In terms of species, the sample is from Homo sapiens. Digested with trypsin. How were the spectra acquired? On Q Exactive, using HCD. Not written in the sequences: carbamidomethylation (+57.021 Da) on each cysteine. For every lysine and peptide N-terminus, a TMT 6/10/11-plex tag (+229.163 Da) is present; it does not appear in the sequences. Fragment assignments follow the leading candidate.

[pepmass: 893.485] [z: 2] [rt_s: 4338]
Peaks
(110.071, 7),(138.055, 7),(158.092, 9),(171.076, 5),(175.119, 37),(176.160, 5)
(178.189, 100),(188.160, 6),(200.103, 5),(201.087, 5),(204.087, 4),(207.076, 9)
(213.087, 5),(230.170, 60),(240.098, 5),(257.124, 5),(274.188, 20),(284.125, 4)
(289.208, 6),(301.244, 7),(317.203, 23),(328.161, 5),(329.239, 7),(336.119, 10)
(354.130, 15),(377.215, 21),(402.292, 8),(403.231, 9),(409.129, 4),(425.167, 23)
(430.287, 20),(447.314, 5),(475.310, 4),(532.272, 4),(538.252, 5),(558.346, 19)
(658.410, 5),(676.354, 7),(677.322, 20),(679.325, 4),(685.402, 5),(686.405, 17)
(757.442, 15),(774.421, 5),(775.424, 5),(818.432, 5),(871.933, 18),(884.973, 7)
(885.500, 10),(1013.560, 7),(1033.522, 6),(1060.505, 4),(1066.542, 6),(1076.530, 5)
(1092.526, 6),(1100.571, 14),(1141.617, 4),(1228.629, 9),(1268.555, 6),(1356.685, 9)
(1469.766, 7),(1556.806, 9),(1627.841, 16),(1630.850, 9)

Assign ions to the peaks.
175.119 y_1
274.188 y_2
403.231 y_3
532.272 y_4
1100.571 y_9
1228.629 y_10
1356.685 y_11
1469.766 y_12
317.203 b_1
430.287 b_2
558.346 b_3
686.405 b_4
757.442 b_5
885.500 b_6
1013.560 b_7
1141.617 b_8
158.092 y_1-NH3
289.208 a_1
402.292 a_2
658.410 a_4
884.973 parent-NH3++
328.161 int(QQA)
230.170 cleaved tag

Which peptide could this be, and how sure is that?
SLQQAQQQLEEVR
Assignment confidence: near certain, 99%

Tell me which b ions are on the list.
b1, b2, b3, b4, b5, b6, b7 and b8.